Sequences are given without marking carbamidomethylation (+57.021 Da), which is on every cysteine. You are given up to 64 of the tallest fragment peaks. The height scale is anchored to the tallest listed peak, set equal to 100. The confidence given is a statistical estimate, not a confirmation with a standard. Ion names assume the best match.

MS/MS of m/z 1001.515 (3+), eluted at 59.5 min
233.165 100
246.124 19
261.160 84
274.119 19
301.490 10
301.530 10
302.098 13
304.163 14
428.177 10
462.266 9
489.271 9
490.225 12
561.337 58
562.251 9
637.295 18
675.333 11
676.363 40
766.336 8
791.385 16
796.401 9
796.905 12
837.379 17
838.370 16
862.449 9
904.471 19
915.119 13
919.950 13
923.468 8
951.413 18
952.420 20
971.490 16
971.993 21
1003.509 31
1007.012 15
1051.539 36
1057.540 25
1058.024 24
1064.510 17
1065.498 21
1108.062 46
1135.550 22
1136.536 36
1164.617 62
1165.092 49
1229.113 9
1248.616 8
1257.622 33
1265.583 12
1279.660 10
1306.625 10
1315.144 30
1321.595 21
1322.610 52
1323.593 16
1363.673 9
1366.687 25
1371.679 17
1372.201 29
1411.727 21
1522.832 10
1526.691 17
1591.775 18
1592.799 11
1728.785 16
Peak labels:
mz,ion
233.165,a2+
261.160,b2+
302.098,internal DGE
428.177,internal PQSD
462.266,y4+
489.271,b4+
561.337,y5+
675.333,b6+
676.363,y6+
791.385,y7+
796.401,y14++
796.905,y14++ isotope
862.449,b16++
904.471,y8+
919.950,b17++
971.490,y17++
971.993,y17++ isotope
1007.012,y18++
1051.539,y9+
1057.540,y19++
1108.062,y20++
1164.617,y10+
1229.113,y22++
1248.616,y23-H2O++
1257.622,y23++
1279.660,y11+
1306.625,y24-NH3++
1315.144,y24++
1366.687,y12+
1371.679,y25++
1411.727,b13+
1591.775,y14+
Sequence: FLLDGELTTAGRHPQSDIFLDDVTVSR (confidence 99%)
Monoisotopic mass: 3001.5145 Da
Precursor neutral mass: 3001.523 Da
Residues the ladder does not order: F1-L2, G11-H13, P14-Q15, T24-R27
Likely interfering peptide: SWSDGFGEALNAEFGEER/2 at m/z 1000.94, with b2+ 274.119, y2+ 304.163, y4+ 490.225, y5+ 637.295, y6+ 766.336, y8+ 951.413, y12+ 1321.595

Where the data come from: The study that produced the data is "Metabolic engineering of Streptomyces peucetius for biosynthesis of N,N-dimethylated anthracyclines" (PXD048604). The sample analysed here came from Streptomyces peucetius subsp. caesius. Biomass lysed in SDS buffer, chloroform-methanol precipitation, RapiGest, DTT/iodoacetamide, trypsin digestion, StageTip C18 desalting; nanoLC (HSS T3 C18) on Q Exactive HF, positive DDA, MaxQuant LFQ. Protein digestion was performed with trypsin. Acquisition details: instrument Q Exactive HF, fragmentation HCD.